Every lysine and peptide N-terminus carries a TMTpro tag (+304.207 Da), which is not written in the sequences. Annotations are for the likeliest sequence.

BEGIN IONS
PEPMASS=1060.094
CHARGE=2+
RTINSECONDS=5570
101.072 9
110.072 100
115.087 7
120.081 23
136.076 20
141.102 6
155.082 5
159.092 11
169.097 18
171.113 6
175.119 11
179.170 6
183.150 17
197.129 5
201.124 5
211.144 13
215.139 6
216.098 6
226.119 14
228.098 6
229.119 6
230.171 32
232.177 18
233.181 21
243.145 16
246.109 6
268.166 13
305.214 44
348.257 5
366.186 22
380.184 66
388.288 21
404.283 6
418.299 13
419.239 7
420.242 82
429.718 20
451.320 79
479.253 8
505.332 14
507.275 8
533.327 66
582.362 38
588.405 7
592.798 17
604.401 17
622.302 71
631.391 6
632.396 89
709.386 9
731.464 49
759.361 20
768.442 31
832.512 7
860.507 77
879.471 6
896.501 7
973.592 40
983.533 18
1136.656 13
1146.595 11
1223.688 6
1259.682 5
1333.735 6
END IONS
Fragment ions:
101.072: imm(Q)
136.076: imm(Y)
159.092: imm(W)
201.124: internal VE-CO
216.098: internal SQ
229.119: internal VE
305.214: cleaved tag
420.242: b1
451.320: y1
505.332: a2
533.327: b2
582.362: y2
604.401: a3
632.396: b3
731.464: b4
768.442: y3
832.512: a5
860.507: b5
879.471: y4-NH3
896.501: y4
973.592: b6
983.533: y5
1136.656: b7
1146.595: y6
1223.688: b8
1259.682: y7
1333.735: b9-H2O
Peptide call: DLVVELYSQWMK (99%)
PTMs: only the fixed ones; Calculated mass: 2118.1680 Da; Explained intensity: 54%; Taxon: Mus musculus

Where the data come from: The sample is from Mus musculus. The study examines how protein solubility changes in mouse liver with age, profiling soluble and insoluble (insolubilome) protein fractions. Liver tissue fractions from mice of different ages were TMT 18-plex labelled, pooled and fractionated, so each run holds all conditions. Protease: trypsin. Measured on Orbitrap Exploris 480 (HCD).